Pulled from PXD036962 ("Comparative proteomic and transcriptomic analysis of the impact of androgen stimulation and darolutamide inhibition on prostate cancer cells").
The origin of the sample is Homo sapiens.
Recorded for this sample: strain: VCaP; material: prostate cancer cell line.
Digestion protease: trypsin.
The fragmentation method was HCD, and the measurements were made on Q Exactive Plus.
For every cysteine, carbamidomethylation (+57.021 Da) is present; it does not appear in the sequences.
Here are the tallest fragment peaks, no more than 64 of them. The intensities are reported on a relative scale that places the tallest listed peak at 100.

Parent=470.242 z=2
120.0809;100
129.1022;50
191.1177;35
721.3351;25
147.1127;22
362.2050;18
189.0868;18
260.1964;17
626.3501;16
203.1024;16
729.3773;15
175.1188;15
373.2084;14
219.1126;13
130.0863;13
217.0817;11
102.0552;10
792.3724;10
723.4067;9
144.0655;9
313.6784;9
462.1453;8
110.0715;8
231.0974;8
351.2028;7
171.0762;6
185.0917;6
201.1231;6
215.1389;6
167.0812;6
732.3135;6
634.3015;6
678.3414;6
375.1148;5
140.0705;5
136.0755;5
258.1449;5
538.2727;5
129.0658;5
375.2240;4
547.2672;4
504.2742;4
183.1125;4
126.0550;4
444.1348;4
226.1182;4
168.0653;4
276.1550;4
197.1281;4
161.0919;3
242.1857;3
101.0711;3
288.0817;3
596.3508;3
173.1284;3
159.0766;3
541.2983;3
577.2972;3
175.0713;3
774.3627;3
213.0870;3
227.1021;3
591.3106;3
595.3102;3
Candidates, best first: {"DTPPGVPEK": "firm"}
Formula: C41H66N10O15 | Theoretical neutral mass: 938.4709 Da | Bond coverage: 5 of 8 | Species: Homo sapiens | Precursor neutral mass: 938.469 Da | Residues the ladder does not order: D1-T2, P4-V6
Peak identities:
ion	m/z
E immonium	102.0552
y1-H2O	129.1022
y1-NH3	130.0863
y1	147.1127
a2	189.0868
b2	217.0817
y2-H2O	258.1449
y2	276.1550
y6^2+	313.6784
int. PPGV	351.2028
y7^2+	362.2050
y3	373.2084
int. PPGVPE	577.2972
y6	626.3501
y7	723.4067